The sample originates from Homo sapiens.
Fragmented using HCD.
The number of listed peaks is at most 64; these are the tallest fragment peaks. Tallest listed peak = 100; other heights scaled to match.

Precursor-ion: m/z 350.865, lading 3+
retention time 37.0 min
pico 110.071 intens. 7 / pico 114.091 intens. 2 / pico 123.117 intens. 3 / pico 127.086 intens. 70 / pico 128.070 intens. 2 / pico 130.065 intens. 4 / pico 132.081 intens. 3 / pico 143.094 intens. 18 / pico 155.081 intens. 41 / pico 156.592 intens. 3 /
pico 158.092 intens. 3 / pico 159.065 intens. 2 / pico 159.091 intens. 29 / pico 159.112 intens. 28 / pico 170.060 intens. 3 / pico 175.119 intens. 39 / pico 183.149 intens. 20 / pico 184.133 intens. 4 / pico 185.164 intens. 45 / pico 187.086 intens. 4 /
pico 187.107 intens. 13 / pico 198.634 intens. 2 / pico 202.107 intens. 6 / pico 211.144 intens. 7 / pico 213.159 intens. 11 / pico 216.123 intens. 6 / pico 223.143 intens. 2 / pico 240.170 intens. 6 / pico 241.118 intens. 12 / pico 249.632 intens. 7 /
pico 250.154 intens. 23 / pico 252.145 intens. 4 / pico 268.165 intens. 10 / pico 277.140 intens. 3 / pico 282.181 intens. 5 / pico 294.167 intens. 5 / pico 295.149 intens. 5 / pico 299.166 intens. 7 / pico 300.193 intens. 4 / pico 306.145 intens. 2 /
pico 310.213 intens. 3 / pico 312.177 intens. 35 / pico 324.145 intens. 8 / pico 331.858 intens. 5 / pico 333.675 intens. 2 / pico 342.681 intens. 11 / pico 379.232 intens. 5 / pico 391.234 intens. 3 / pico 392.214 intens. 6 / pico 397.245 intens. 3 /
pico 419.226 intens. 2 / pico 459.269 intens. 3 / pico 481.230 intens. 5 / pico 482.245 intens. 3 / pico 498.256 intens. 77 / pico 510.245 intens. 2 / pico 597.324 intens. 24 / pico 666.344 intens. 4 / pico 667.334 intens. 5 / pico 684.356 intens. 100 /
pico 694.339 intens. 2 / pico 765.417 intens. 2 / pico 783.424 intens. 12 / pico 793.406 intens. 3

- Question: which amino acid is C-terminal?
  Arginine, i.e. R.

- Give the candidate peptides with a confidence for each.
  GPIVSVWHR (very strong)

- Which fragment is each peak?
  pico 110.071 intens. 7 [immonium H] / pico 114.091 intens. 2 [?] / pico 123.117 intens. 3 [?] / pico 127.086 intens. 70 [a2] / pico 128.070 intens. 2 [?] / pico 130.065 intens. 4 [?] / pico 132.081 intens. 3 [?] / pico 143.094 intens. 18 [?] / pico 155.081 intens. 41 [b2] / pico 156.592 intens. 3 [y2 2+] /
pico 158.092 intens. 3 [y1-NH3] / pico 159.065 intens. 2 [?] / pico 159.091 intens. 29 [immonium W] / pico 159.112 intens. 28 [VS-CO internal] / pico 170.060 intens. 3 [?] / pico 175.119 intens. 39 [y1] / pico 183.149 intens. 20 [PI-CO internal] / pico 184.133 intens. 4 [?] / pico 185.164 intens. 45 [IV-CO internal] / pico 187.086 intens. 4 [?] /
pico 187.107 intens. 13 [VS internal] / pico 198.634 intens. 2 [?] / pico 202.107 intens. 6 [?] / pico 211.144 intens. 7 [PI internal] / pico 213.159 intens. 11 [IV internal] / pico 216.123 intens. 6 [?] / pico 223.143 intens. 2 [?] / pico 240.170 intens. 6 [a3] / pico 241.118 intens. 12 [y3-NH3 2+] / pico 249.632 intens. 7 [y3 2+] /
pico 250.154 intens. 23 [b3-H2O] / pico 252.145 intens. 4 [?] / pico 268.165 intens. 10 [b3] / pico 277.140 intens. 3 [?] / pico 282.181 intens. 5 [IVS-H2O internal] / pico 294.167 intens. 5 [y2-H2O] / pico 295.149 intens. 5 [y2-NH3] / pico 299.166 intens. 7 [y4 2+] / pico 300.193 intens. 4 [IVS internal] / pico 306.145 intens. 2 [?] /
pico 310.213 intens. 3 [PIV internal] / pico 312.177 intens. 35 [y2] / pico 324.145 intens. 8 [WH internal] / pico 331.858 intens. 5 [y8 3+] / pico 333.675 intens. 2 [y5-H2O 2+] / pico 342.681 intens. 11 [y5 2+] / pico 379.232 intens. 5 [?] / pico 391.234 intens. 3 [?] / pico 392.214 intens. 6 [y6 2+] / pico 397.245 intens. 3 [PIVS internal] /
pico 419.226 intens. 2 [?] / pico 459.269 intens. 3 [?] / pico 481.230 intens. 5 [y3-NH3] / pico 482.245 intens. 3 [?] / pico 498.256 intens. 77 [y3] / pico 510.245 intens. 2 [SVWH internal] / pico 597.324 intens. 24 [y4] / pico 666.344 intens. 4 [y5-H2O] / pico 667.334 intens. 5 [y5-NH3] / pico 684.356 intens. 100 [y5] /
pico 694.339 intens. 2 [?] / pico 765.417 intens. 2 [y6-H2O] / pico 783.424 intens. 12 [y6] / pico 793.406 intens. 3 [?]